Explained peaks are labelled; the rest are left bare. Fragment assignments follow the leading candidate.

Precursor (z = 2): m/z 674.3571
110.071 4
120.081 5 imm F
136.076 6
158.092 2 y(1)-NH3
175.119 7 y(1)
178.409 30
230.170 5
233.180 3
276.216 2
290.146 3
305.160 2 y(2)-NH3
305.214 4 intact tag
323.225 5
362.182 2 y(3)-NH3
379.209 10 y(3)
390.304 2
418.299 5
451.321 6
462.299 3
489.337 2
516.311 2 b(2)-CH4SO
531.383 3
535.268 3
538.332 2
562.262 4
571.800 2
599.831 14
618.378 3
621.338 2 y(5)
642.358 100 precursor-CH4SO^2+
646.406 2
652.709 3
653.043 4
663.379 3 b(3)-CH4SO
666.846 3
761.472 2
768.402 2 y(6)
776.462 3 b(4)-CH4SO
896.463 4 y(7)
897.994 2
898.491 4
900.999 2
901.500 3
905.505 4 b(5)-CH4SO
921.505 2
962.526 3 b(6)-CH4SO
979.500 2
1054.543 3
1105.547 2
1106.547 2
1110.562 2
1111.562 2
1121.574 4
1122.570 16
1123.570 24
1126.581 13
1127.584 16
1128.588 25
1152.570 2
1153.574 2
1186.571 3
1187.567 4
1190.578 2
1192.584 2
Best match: [TMTpro]-M[Oxidation]QFLEGFR
ID confidence: 90%
Modified residues: a TMTpro tag on the N-terminus and oxidation on M1 | Molecular formula: C55[13C]7H95N13[15N]2O16S | Share of listed intensity explained: 37% | Cleavages seen: 5 of 7 | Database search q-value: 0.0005 | Source protein: E3 ubiquitin-protein ligase UBR1 (UBR1, Q8IWV7)

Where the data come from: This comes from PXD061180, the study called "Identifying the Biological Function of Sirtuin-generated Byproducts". Organism: Homo sapiens. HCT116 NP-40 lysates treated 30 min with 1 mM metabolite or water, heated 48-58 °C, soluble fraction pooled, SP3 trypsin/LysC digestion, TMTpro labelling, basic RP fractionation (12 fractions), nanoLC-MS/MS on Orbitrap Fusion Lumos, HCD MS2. Recorded for this sample: strain: HCT116; material: cell lysate; extract: soluble fraction after 48-58 °C heat gradient; multiplexed treatments: water control, O-acetyl-ADP-ribose, ADP-ribose, nicotinamide, NAD, AMP (1 mM each). Digestion enzyme: trypsin. The fragmentation method was HCD, and the measurements were made on Orbitrap Fusion Lumos.